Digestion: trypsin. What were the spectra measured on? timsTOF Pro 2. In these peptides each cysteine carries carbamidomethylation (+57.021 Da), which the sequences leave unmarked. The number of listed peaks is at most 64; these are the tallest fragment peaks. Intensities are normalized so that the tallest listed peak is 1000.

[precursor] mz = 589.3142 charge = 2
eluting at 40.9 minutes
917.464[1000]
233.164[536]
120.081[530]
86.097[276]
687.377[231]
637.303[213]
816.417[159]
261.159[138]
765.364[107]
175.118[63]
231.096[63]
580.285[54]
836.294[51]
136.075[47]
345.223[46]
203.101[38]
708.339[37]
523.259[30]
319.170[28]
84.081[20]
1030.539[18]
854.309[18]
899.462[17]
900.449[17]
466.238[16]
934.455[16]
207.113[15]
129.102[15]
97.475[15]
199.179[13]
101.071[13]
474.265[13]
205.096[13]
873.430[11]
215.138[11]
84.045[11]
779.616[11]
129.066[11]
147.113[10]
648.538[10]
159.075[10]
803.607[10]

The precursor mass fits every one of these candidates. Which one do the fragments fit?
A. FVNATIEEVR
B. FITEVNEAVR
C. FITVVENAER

B, i.e. FITEVNEAVR. A count of matched b and y ions gives 3 for A, 8 for B and 5 for C.

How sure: 0.99
Peak identities: Imm-E-H2O 84.05, Imm-L/I 86.10, Imm-F 120.08, y1 175.12, int. TE-CO 203.10, int. IT 215.14, int. TE 231.10, a2 233.16, b2 261.16, y3 345.22, y4 474.27, y6 687.38, y7 816.42, y8-H2O 899.46, y8 917.46, y9 1030.54
Looks chimeric with: FSSCGGGGGSFGAGGGFGSR, 3+, precursor 589.25. Ions: y3 319.17, y4 466.24, y5 523.26, y6 580.29, y7 637.30, y8 708.34, y9 765.36, b10 854.31